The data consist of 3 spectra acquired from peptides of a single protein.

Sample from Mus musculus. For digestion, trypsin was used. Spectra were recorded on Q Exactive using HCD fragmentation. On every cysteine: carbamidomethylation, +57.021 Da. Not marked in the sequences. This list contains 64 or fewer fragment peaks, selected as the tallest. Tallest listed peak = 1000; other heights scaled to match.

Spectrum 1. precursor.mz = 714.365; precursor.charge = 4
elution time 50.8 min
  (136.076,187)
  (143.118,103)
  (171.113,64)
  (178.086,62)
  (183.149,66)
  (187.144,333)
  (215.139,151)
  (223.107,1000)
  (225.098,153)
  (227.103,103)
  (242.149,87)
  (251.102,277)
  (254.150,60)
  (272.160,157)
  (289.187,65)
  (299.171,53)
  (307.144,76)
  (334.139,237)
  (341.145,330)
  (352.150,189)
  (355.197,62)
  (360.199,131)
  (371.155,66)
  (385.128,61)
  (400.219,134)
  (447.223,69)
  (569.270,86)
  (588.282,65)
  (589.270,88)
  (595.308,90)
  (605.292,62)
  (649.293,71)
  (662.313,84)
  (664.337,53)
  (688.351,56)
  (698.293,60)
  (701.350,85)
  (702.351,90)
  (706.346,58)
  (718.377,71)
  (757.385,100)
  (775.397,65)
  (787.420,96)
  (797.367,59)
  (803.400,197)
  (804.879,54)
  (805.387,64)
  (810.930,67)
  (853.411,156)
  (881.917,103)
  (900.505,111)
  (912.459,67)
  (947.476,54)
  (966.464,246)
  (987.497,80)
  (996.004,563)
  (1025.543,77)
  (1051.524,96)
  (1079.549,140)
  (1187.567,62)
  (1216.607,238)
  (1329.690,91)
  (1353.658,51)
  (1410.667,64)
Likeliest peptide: SYTITGLQPGTDYKIHLYTLNDNAR
Probability correct: 0.99
Labelled peaks: 136.076 Imm-Y; 143.118 internal-GL-28; 171.113 internal-GL; 187.144 internal-TI-28; 215.139 internal-TI; 223.107 a2; 242.149 internal-LQ; 251.102 b2; 254.150 internal-ITG-18; 272.160 internal-ITG; 299.171 internal-GLQ; 334.139 b3-18; 352.150 b3; 360.199 y3; 371.155 internal-PGTD; 400.219 internal-TGLQ; 447.223 b4-18; 589.270 y5; 605.292 b6-18; 662.313 internal-PGTDYK; 664.337 y17(3+); 702.351 y6; 803.400 y7; 810.930 y13(2+); 947.476 y16(2+); 966.464 y8; 987.497 y17-17(2+); 996.004 y17(2+); 1051.524 y18-17(2+); 1079.549 y9; 1216.607 y10; 1329.690 y11

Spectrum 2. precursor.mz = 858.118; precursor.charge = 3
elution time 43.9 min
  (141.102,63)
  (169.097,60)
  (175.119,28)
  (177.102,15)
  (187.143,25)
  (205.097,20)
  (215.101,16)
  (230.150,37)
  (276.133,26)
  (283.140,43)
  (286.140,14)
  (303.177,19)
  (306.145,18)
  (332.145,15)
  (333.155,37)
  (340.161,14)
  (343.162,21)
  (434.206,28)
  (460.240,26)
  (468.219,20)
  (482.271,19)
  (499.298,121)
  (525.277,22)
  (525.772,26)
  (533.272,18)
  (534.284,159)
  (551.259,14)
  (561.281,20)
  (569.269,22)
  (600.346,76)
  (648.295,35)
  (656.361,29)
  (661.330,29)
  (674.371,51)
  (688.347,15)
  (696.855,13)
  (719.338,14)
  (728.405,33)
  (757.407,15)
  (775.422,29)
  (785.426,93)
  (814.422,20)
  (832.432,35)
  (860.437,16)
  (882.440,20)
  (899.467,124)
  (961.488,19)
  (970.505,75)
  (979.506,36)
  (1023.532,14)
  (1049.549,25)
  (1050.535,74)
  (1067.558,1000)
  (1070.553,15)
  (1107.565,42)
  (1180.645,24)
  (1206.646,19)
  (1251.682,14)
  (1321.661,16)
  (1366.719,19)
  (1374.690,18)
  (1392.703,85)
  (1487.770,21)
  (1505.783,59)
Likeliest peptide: TKTETITGFQVDAIPANGQTPVQR
Probability correct: 0.99
Labelled peaks: 141.102 internal-PA-28; 169.097 internal-PA; 175.119 y1; 177.102 internal-GF-28; 205.097 internal-GF; 215.101 internal-VD; 230.150 b2; 276.133 internal-FQ; 283.140 internal-PAN; 286.140 internal-VDA; 303.177 y2; 306.145 internal-TGF; 332.145 internal-TET; 333.155 internal-GFQ; 340.161 internal-PANG; 343.162 internal-QVD; 434.206 internal-TGFQ; 460.240 b4; 468.219 internal-PANGQ; 482.271 y4-17; 499.298 y4; 525.277 y10-18(2+); 525.772 y10-17(2+); 534.284 y10(2+); 561.281 b5; 569.269 internal-PANGQT; 600.346 y5; 656.361 b6-18; 661.330 b12(2+); 674.371 b6; 688.347 b13-17(2+); 696.855 b13(2+); 728.405 y6; 757.407 b7-18; 775.422 b7; 785.426 y7; 814.422 b8-18; 832.432 b8; 882.440 y8-17; 899.467 y8; 961.488 b9-18; 970.505 y9; 979.506 b9; 1049.549 y10-18; 1050.535 y10-17; 1067.558 y10; 1107.565 b10; 1180.645 y11; 1206.646 b11; 1251.682 y12; 1321.661 b12; 1366.719 y13; 1374.690 b13-18; 1392.703 b13; 1487.770 b14-18; 1505.783 b14

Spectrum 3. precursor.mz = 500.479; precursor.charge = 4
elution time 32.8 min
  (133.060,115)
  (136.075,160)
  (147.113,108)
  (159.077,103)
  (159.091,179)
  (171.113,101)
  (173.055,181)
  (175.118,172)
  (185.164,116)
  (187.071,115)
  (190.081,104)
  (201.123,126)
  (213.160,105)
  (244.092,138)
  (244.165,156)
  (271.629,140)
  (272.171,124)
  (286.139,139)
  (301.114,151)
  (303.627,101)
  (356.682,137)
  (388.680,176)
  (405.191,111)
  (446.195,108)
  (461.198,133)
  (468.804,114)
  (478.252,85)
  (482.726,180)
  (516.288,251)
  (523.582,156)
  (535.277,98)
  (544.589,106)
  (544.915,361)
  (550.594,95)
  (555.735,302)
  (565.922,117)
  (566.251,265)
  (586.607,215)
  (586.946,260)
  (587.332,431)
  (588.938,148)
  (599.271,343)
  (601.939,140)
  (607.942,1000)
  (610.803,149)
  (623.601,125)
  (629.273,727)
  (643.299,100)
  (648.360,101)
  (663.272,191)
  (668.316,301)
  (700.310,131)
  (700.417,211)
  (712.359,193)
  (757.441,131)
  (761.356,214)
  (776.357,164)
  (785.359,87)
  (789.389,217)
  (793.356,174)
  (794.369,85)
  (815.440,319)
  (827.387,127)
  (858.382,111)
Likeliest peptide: IGDQWDKQHDLGHM[Oxidation]M[Oxidation]R
Probability correct: 0.99
Labelled peaks: 159.091 Imm-W; 171.113 b2; 175.118 y1; 271.629 y4-64(2+); 286.139 b3; 303.627 y4(2+); 356.682 y6-64(2+); 388.680 y6(2+); 405.191 y3-64; 446.195 y7(2+); 599.271 y5-64; 629.273 y15(3+); 663.272 y5; 668.316 y11-64(2+); 700.310 y11(2+); 712.359 y6-64; 761.356 y12-64(2+); 776.357 y6; 793.356 y12(2+); 827.387 y7-64

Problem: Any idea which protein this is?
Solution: Fibronectin (Fn1, P11276).